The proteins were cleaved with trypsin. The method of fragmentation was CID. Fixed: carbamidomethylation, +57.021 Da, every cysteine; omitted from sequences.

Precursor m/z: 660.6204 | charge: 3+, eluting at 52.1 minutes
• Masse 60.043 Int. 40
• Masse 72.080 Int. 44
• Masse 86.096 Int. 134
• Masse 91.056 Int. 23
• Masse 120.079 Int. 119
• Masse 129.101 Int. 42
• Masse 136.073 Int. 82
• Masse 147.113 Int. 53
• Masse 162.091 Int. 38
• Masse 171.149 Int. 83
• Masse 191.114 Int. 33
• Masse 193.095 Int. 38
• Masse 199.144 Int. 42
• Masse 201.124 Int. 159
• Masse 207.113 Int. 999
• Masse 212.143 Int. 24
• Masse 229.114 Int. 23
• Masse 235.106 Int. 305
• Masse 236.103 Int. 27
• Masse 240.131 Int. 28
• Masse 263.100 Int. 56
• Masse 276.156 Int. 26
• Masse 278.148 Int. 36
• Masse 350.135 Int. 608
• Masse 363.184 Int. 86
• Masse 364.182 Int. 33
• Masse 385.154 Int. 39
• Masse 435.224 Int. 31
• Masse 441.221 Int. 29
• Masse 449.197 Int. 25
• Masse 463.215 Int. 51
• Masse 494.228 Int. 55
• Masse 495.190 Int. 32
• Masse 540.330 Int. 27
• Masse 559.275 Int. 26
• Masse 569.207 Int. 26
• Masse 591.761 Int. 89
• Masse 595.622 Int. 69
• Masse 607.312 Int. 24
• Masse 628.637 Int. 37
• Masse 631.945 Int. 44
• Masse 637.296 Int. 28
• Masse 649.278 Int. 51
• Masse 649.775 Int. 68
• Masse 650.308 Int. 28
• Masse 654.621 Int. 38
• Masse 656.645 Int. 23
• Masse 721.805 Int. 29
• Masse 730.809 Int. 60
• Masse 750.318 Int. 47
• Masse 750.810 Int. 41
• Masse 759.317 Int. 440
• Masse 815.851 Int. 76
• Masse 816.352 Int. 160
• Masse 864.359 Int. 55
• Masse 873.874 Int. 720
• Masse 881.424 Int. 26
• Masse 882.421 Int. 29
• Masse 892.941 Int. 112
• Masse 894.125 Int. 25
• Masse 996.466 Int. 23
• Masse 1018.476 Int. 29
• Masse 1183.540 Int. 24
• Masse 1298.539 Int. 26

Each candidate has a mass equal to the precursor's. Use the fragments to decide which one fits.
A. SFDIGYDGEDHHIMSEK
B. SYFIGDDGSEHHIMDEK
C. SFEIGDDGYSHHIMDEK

Choose A, SFDIGYDGEDHHIMSEK. Matching b and y ions: 16 for A, 4 for B and 5 for C.

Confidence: almost certain, 99%
Peaks accounted for:
86.10: immonium L/I
120.08: immonium F
129.10: y1-H2O
136.07: immonium Y
147.11: y1
207.11: a2
235.11: b2
276.16: y2
350.14: b3
363.18: y3
364.18: y6-NH3++
435.22: a4
441.22: y7++
463.22: b4
494.23: y4
591.76: y10++
607.31: y5
649.28: y11++
649.78: y11++ iso1
654.62: parent-H2O+++
721.81: y12-H2O++
730.81: y12++
750.32: y13-H2O++
750.81: y13-NH3++
759.32: y13++
815.85: y14++
864.36: y15-H2O++
881.42: y7
996.47: y8